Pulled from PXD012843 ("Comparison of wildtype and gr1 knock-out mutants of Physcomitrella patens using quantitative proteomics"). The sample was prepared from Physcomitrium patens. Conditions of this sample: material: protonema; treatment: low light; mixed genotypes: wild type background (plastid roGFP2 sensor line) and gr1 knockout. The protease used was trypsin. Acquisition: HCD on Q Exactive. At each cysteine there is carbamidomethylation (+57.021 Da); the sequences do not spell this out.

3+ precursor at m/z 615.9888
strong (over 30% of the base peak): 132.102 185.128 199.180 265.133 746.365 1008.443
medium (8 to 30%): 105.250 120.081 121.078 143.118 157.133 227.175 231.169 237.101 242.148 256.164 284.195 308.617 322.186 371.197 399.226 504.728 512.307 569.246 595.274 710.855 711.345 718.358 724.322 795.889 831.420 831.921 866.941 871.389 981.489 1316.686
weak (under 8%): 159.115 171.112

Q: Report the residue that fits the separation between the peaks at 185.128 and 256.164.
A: With a residue mass of 71.037, alanine (A) matches the gap of 71.036.

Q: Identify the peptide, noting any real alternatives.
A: IAAVAGELLHFEGSEFR - 0.99

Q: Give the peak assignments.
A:
immonium F 120.081
internal AV-CO 143.118
a2 157.133
internal AV 171.112
b2 185.128
internal LL-CO 199.180
internal LL 227.175
internal AAV 242.148
b3 256.164
y2 322.186
y8++ 504.728
y5 595.274
y12++ 710.855
y6 724.322
y13++ 746.365
y14++ 795.889
y15++ 831.420
y15++ isotope 831.921
y16++ 866.941
y7 871.389
y8 1008.443